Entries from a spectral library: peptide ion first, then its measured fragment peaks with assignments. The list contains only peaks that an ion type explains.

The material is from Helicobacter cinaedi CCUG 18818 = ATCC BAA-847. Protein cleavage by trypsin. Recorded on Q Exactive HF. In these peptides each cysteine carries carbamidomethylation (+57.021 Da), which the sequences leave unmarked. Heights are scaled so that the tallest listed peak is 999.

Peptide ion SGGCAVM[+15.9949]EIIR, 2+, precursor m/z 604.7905
133.043 449 imm(C(cam))
145.061 323 b2
175.119 507 y1
202.083 221 b3
288.203 259 y2
530.328 288 y4
613.368 809 y5-64
677.363 857 y5
712.435 987 y6-64
776.433 906 y6
783.474 999 y7-64
847.471 784 y7
Certainty: near certain